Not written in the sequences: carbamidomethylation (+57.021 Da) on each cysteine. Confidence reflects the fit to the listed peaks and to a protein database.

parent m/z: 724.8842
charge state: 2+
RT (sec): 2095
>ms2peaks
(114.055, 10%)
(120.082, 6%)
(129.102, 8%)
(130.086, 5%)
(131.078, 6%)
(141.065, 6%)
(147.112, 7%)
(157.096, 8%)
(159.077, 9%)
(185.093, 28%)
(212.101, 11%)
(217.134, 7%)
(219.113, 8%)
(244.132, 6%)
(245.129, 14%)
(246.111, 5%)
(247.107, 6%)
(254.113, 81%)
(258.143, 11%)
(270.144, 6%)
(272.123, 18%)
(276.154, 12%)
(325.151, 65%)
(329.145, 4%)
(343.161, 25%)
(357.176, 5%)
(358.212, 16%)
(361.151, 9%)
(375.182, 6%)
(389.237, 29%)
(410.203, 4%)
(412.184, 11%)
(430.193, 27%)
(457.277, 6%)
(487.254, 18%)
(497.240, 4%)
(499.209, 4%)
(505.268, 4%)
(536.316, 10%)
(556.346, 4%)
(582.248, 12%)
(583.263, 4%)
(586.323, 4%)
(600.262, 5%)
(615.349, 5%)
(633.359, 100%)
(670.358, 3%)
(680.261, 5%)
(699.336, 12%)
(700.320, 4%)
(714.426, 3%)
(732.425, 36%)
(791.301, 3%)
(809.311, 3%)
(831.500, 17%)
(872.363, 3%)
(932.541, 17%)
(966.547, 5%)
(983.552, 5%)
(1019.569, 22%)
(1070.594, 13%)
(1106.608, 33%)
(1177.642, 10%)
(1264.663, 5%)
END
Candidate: (ac)-AASASSTVVPFLEK
Chance of being right: 0.99
PTMs: acetylation on the N-terminus
Theoretical neutral mass: 1447.7559 Da
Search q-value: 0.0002
Protein match: phosphoglucomutase (alpha-D-glucose-1,6-bisphosphate-dependent) (LOC101514255, A0A3Q7XZ26)
Residues: 2-15
Organism: Cicer arietinum
Neutral mass: 1447.754 Da
Residues the ladder does not order: P10-F11
Labelled peaks: 633.359 -> y5 | 254.113 -> b3-H2O | 325.151 -> b4-H2O | 732.425 -> y6 | 1106.608 -> y10 | 389.237 -> y3 | 185.093 -> b2 | 430.193 -> b5 | 343.161 -> b4 | 1019.569 -> y9 | 487.254 -> PFLE internal | 272.123 -> b3 | 831.500 -> y7 | 932.541 -> y8 | 358.212 -> PFL internal | 245.129 -> PF internal | 276.154 -> y2 | 699.336 -> b8-H2O | 258.143 -> y2-H2O | 412.184 -> b5-H2O | 1177.642 -> y11 | 114.055 -> b1 | 159.077 -> AS internal | 129.102 -> y1-H2O | 157.096 -> a2 | 147.112 -> y1 | 217.134 -> PF-CO internal | 141.065 -> AS-H2O internal | 120.082 -> imm(F) | 244.132 -> a3 | 457.277 -> VPFL internal | 130.086 -> y1-NH3 | 615.349 -> y5-H2O | 1264.663 -> y12 | 600.262 -> b7-H2O | 499.209 -> b6-H2O | 714.426 -> y6-H2O

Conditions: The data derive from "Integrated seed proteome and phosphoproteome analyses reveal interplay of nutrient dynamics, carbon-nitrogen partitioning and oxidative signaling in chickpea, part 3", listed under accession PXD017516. The sample derives from Cicer arietinum. Digestion enzyme: trypsin. Instrument used: TripleTOF 6600.